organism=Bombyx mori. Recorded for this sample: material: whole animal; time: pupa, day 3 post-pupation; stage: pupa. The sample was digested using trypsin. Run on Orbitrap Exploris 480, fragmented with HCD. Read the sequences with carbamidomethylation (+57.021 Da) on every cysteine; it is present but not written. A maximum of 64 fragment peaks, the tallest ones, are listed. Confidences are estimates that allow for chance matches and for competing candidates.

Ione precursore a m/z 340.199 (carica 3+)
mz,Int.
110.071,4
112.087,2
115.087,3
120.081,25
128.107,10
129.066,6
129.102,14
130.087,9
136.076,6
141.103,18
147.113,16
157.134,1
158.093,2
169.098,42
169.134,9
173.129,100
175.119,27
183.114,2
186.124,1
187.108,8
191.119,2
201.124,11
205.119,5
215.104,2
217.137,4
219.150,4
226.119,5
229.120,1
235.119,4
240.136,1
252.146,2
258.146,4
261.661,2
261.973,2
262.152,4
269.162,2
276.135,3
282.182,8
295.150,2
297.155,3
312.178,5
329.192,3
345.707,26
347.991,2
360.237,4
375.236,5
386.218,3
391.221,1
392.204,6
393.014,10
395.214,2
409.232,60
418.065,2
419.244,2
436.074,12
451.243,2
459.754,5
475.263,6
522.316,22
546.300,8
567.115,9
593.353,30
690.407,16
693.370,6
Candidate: SIGAPALPHR
How sure: secure
Close rivals: n/a
Modifications: none; Formula: C45H75N15O12; Calculated mass: 1017.5720 Da; Bond coverage: 8 of 9; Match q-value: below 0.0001; Protein: Saccharopine dehydrogenase (NAD(+), L-glutamate-forming) (A0A8R1WK16); Position in protein: 344-353
Matched peaks:
110.071 → Imm-H
112.087 → Imm-R-NH3
129.066 → GA internal
141.103 → AP-CO internal
158.093 → y1-NH3
169.098 → AP internal
173.129 → a2
175.119 → y1
183.114 → b2-H2O
201.124 → b2
205.119 → y3++
226.119 → GAP internal
235.119 → PH internal
240.136 → b3-H2O
258.146 → b3
261.661 → y4++
282.182 → PAL internal
295.150 → y2-NH3
297.155 → GAPA internal
312.178 → y2
345.707 → y6++
391.221 → y3-H2O
392.204 → y3-NH3
409.232 → y3
419.244 → ALPH internal
522.316 → y4
593.353 → y5
690.407 → y6